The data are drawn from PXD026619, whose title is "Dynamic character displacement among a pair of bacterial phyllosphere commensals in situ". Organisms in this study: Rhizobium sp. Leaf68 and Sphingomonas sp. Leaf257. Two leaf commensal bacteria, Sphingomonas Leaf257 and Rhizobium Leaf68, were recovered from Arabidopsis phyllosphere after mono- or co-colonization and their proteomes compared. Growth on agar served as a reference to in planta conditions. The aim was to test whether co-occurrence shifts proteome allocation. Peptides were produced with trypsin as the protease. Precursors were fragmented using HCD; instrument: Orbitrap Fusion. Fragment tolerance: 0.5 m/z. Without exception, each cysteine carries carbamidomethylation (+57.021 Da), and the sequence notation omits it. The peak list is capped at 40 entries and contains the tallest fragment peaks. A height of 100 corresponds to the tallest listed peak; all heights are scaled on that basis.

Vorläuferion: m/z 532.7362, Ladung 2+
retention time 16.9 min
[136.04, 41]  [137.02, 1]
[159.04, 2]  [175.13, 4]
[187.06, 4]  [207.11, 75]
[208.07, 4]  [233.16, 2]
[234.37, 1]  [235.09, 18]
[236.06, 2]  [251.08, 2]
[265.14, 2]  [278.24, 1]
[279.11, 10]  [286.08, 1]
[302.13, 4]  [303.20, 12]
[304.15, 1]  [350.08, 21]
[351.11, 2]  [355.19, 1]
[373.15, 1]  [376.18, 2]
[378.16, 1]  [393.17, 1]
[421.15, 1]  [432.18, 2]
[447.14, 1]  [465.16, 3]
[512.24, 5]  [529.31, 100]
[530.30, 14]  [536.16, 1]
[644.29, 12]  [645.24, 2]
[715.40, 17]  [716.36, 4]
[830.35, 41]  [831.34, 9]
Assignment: AYDADPEQR
Match probability: 0.99
PTMs: none
Calculated monoisotopic mass: 1063.4571 Da
Precursor mass error: +0.7 ppm
Share of listed intensity explained: 89%
Matched peaks: 136.04 Y immonium, 175.13 y1, 207.11 a2, 235.09 b2, 303.20 y2, 350.08 b3, 351.11 b3 iso1, 421.15 b4, 432.18 y3, 512.24 y4-NH3, 529.31 y4, 530.30 y4 iso1, 536.16 b5, 644.29 y5, 645.24 y5 iso1, 715.40 y6, 716.36 y6 iso1, 830.35 y7, 831.34 y7 iso1